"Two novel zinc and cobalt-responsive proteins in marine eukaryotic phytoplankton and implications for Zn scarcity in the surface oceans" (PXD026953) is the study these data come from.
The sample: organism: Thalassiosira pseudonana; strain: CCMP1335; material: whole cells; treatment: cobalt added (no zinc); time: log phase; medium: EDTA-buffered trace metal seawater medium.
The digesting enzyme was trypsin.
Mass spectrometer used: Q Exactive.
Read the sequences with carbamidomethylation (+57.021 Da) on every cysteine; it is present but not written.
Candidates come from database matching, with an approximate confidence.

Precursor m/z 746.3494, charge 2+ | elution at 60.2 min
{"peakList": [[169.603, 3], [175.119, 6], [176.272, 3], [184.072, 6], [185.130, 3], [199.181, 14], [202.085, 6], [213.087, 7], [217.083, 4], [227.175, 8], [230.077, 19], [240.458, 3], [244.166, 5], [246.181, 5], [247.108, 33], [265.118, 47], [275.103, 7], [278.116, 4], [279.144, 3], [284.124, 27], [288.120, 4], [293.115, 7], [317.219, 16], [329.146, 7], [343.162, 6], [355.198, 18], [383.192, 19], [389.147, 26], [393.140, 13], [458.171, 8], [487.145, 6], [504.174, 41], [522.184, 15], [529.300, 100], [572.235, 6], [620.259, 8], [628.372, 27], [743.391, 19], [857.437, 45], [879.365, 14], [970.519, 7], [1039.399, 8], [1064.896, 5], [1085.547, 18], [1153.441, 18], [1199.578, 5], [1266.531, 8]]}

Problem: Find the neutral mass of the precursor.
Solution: First m/z − 1.00728, then × 2: 1490.684 Da.

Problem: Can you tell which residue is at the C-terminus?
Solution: K = lysine.

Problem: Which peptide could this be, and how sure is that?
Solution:
1. EYNDINDVPDAVK 0.99

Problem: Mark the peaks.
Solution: internal ND-28 202.085, internal PD 213.087, internal ND 230.077, y2 246.181, a2 265.118, b2-18 275.103, internal YN 278.116, internal PDA 284.124, b2 293.115, y3 317.219, internal NDV 329.146, internal NDI 343.162, internal VPDA 383.192, b3-18 389.147, internal YND 393.140, b4-18 504.174, b4 522.184, y5 529.300, y6 628.372, y7 743.391, y8 857.437, y9 970.519, y10 1085.547, y11 1199.578
Probable second peptide in the scan: LILNCCVGESGDR, charge 2, m/z 746.85; its peaks: y1 175.119, b2 227.175, y6 620.259, y8 879.365, y9 1039.399, y10 1153.441